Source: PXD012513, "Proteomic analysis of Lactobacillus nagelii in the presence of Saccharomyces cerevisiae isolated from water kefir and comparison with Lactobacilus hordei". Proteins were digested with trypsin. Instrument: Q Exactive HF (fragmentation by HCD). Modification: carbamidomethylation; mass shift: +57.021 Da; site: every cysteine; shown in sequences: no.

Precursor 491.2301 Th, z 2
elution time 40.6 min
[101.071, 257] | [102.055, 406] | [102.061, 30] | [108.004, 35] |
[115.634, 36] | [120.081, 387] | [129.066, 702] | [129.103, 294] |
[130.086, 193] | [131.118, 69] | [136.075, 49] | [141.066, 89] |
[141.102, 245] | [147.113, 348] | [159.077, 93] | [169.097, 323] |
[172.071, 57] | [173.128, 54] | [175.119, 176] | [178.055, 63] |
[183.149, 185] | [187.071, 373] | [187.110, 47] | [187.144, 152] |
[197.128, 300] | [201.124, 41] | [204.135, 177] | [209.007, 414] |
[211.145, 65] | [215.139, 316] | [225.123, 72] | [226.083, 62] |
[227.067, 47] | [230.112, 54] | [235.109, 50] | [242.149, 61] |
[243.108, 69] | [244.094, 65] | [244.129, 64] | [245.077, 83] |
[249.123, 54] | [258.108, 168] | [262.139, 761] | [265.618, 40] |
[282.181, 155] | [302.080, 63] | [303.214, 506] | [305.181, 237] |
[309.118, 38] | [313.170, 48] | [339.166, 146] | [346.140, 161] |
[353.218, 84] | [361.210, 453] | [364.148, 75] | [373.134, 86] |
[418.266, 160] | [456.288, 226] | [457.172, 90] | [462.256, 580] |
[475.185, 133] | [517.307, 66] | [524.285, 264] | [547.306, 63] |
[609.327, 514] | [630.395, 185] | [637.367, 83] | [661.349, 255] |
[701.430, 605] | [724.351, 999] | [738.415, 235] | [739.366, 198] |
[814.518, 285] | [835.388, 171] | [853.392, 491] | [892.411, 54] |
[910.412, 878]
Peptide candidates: {"AGEDFTVDK": 0.99}
PTMs: none | Mass error: +0.6 ppm | Backbone bonds with an ion: 8 of 8 | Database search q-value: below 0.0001 | Source protein: Methyltransferase (BSQ49_08475, A0A3S6QQ66) | Protein's organism: Liquorilactobacillus hordei | Order not shown by the fragments: none
Identified fragments: 147.11 (y1), 262.14 (y2), 361.21 (y3), 462.26 (y4), 609.33 (y5), 724.35 (y6), 853.39 (y7), 910.41 (y8), 129.07 (b2), 258.11 (b3), 373.13 (b4), 129.10 (y1-H2O), 130.09 (y1-NH3), 244.13 (y2-H2O), 835.39 (y7-H2O), 892.41 (y8-H2O), 101.07 (a2), 230.11 (a3), 159.08 (int(GE-CO)), 173.13 (int(TV-CO)), 187.07 (int(GE)), 201.12 (int(TV)), 227.07 (int(ED-H2O)), 245.08 (int(ED)), 249.12 (int(FT)), 346.14 (int(DFT-H2O)), 364.15 (int(DFT)), 102.06 (Imm-E), 120.08 (Imm-F)
Another precursor seems to contribute: APIAIVDKR, charge 2, m/z 491.80; its peaks: 169.10 (b2), 175.12 (y1), 282.18 (b3), 303.21 (y2), 353.22 (b4), 517.31 (y4), 630.40 (y5), 701.43 (y6), 814.52 (y7)